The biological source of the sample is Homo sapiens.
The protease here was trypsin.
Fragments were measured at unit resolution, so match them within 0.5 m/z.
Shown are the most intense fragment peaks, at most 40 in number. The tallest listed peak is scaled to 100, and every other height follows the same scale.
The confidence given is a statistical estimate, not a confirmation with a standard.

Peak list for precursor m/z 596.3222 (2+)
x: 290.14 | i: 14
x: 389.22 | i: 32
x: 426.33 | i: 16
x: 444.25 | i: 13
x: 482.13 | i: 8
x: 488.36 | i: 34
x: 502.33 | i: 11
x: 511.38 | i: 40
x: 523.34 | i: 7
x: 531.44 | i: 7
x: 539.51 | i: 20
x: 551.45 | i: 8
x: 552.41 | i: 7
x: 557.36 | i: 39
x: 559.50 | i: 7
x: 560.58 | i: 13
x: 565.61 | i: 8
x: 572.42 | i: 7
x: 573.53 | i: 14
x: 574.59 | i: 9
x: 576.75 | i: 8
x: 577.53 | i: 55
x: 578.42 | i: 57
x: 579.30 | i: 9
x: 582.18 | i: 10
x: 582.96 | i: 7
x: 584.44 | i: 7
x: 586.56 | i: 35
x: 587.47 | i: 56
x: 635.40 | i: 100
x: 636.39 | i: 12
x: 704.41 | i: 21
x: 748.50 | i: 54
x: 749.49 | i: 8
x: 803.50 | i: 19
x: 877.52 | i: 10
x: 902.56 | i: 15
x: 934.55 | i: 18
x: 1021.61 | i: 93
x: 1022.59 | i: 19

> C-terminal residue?
It is arginine (R).

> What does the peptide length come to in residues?
11 residues in total.

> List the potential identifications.
AVSGEIFVVDR
Confidence: 99%

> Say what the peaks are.
290.14 = y2; 389.22 = y3; 426.33 = b5-H2O; 444.25 = b5; 488.36 = y4; 502.33 = y9-H2O++; 511.38 = y9++; 557.36 = b6; 587.47 = precursor-H2O++; 635.40 = y5; 636.39 = y5 isotope; 704.41 = b7; 748.50 = y6; 749.49 = y6 isotope; 803.50 = b8; 877.52 = y7; 902.56 = b9; 934.55 = y8; 1021.61 = y9; 1022.59 = y9 isotope